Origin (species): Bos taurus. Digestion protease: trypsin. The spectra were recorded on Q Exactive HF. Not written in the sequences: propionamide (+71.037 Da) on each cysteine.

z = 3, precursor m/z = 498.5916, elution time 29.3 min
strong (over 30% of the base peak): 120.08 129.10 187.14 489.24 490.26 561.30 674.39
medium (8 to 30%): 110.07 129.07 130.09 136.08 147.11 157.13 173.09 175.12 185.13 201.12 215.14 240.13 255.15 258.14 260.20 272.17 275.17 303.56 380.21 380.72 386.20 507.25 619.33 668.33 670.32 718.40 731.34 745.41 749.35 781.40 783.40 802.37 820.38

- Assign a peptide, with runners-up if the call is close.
  EKQDTFALASQQK
Confidence in the match: almost certain
Also possible: none in contention

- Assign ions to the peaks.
  120.08 immonium F, 129.10 y1-H2O, 130.09 y1-NH3, 147.11 y1, 157.13 int. AL-CO, 185.13 int. AL, 240.13 b2-H2O, 258.14 b2, 275.17 y2, 386.20 b3, 490.26 y4, 561.30 y5, 674.39 y6, 731.34 b6-H2O, 745.41 y7, 749.35 b6, 802.37 b7-H2O, 820.38 b7

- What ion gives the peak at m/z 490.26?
  Peak at m/z 490.26, assigned y4: the last 4 residues (SQQK), charge 1+.